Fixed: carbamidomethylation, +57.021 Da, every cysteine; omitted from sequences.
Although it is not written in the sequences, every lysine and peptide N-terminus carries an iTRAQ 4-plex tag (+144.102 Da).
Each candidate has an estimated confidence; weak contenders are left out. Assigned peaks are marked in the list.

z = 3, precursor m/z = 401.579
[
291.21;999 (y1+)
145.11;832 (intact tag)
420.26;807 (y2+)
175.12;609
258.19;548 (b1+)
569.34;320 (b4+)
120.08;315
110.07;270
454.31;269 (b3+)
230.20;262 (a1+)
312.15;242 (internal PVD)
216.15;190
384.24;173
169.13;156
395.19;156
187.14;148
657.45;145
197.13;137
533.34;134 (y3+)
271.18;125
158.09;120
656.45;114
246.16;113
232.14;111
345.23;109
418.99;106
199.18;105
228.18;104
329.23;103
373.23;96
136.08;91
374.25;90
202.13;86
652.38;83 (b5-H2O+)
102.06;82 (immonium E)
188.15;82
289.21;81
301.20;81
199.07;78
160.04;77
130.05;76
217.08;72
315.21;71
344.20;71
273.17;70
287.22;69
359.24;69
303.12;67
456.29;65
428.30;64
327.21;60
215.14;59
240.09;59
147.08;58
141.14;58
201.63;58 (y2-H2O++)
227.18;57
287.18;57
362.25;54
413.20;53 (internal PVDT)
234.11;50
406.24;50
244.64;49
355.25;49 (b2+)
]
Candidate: IPVDTLEK
P(correct): 0.99
PTMs: only the fixed ones
Molecular formula: C49[13C]6H95N11[15N]2O16
Monoisotopic mass: 1201.7162 Da
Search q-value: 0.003
Source protein: Complex I assembly factor ACAD9, mitochondrial (Acad9, Q8JZN5)
Measured neutral mass: 1201.715 Da
Stretches of unproven order: none

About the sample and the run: The sample analysed here came from Mus musculus. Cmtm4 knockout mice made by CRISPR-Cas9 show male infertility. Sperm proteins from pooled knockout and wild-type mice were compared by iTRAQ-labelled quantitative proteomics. The sample: material: sperm; itraq mix: Cmtm4 knockout and wild type. Digestion of the proteins employed trypsin. Measured on Q Exactive.